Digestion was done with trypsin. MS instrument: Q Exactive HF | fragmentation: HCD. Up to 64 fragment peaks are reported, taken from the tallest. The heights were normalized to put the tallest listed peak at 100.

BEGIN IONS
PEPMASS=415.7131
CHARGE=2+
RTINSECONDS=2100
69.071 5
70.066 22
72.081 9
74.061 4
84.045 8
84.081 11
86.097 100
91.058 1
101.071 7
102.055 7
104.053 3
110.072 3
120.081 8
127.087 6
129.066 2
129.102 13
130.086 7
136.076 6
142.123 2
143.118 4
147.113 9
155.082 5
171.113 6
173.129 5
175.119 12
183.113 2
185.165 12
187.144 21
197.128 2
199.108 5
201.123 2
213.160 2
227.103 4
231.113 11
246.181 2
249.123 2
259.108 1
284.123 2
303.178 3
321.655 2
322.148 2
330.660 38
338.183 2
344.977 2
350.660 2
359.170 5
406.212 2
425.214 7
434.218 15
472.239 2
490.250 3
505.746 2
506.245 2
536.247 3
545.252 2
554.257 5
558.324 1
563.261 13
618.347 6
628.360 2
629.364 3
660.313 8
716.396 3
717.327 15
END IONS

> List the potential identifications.
IGPEMQR
Est. probability: 99%
Alternatives: n/a

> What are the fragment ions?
{"70.066": "immonium P", "84.045": "immonium E-H2O", "86.097": "immonium L/I", "101.071": "immonium Q", "102.055": "immonium E", "104.053": "immonium M", "127.087": "int GP-CO", "143.118": "a2+", "155.082": "int GP", "171.113": "b2+", "175.119": "y1+", "199.108": "int PE-CO", "227.103": "int PE", "284.123": "int GPE", "303.178": "y2+", "321.655": "y5-H2O++", "322.148": "y5-NH3++", "330.660": "y5++", "350.660": "y6-NH3++", "359.170": "y6++", "434.218": "y3+", "545.252": "y4-H2O+", "563.261": "y4+", "660.313": "y5+"}

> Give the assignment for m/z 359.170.
Identity of m/z 359.170: y6++ - the last 6 residues (GPEMQR), charge 2+.

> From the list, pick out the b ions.
b2.

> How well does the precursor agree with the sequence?
Expected m/z 415.7131; deviation 0.0 ppm.

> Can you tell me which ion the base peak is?
At m/z 86.097: immonium L/I, corresponding to the immonium ion of leucine or isoleucine.